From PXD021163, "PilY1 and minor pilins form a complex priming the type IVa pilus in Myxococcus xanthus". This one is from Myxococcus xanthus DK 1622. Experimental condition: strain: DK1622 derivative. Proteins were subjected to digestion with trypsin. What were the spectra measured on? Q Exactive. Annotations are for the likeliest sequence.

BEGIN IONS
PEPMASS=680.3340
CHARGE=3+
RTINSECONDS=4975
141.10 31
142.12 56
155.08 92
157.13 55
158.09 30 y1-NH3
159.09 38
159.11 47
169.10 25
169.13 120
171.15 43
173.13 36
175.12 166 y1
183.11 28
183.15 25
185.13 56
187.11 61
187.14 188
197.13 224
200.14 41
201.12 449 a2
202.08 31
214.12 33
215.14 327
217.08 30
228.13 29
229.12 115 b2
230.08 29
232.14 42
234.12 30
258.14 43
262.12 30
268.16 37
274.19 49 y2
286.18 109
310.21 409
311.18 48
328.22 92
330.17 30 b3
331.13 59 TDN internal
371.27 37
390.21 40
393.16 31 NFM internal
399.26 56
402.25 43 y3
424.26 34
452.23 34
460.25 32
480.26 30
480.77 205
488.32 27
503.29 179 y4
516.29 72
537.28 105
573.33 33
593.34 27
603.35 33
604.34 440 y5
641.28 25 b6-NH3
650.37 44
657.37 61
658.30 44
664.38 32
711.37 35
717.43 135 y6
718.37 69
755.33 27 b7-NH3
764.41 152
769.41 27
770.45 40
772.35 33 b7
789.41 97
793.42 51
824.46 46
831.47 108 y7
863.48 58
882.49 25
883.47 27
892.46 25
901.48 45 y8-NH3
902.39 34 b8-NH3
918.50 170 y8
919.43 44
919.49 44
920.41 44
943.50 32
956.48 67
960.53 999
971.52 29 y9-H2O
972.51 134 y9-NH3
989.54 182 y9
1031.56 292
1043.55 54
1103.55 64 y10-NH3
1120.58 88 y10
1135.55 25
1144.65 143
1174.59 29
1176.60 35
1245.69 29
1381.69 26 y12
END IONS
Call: DLTDNVNFMASNLTTQVR
Estimated confidence: 99%
Runners-up: none close
Chemical formula: C85H139N25O31S
Explained intensity: 31%
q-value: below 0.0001
Protein's organism: Myxococcus xanthus
Residues whose order the peaks leave open: D1-L2, D4-V6
Probably mixed in: ITIAPVNIFAGSR, 2+, precursor 679.89. Ions: b2 215.14, b3 328.22, y4 390.21, b4 399.26, y5 537.28, y6 650.37, y7 764.41, y9 960.53, y10 1031.56, y11 1144.65, y12 1245.69